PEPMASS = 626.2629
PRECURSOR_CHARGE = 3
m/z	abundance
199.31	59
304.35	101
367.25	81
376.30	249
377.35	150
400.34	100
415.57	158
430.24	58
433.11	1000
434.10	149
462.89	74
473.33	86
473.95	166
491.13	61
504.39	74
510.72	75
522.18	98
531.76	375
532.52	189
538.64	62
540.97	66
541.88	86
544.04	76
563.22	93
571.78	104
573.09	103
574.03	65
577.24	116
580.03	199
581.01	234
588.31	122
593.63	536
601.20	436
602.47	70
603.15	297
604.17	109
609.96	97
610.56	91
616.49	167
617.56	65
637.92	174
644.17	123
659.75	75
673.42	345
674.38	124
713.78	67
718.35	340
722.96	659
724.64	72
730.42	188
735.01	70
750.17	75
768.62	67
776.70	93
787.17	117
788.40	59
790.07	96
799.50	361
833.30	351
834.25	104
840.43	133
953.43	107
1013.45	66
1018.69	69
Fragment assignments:
  433.11 y3 +EER
  603.15 y5 +AV
  718.35 y6 +D
  833.30 y7 +D
  601.20 b4
  730.42 b5 +E
  580.03 b8²⁺ +S(ph)FD
  637.92 b9²⁺ +D
  673.42 b10²⁺ +A
  722.96 b11²⁺ +V
  787.17 b12²⁺ +E
  799.50 b6-H3PO4
  473.95 b7-H3PO4²⁺
  713.78 b11-H2O²⁺
  593.63 precursor-H3PO4³⁺
  434.10 y3 13C
  604.17 y5 13C
  834.25 y7 13C
Assignment: (tmt)-DNAAES(ph)FDDAVEER, 99%
Elemental formula: C71[13C]4H115N19[15N]O34P
Error: -3.1 ppm
Explained intensity: 54%
Cleavages seen: 8 of 13
Taxon: Drosophila melanogaster
Observed mass: 1875.767 Da
Stretches of unproven order: D1-A4, S6-F7, E13-R14

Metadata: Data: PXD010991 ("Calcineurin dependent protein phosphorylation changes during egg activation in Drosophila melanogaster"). The sample was prepared from Drosophila melanogaster. The sample: material: mature oocytes and activated unfertilized eggs (mixed in TMT set); extract: global proteome (high-pH reversed-phase fractions combined); mixed conditions: control and calcineurin-perturbed germline, oocyte and activated egg. Digestion enzyme: trypsin. The instrument used was Orbitrap Fusion. MS2 resolution: low (0.5 m/z tolerance).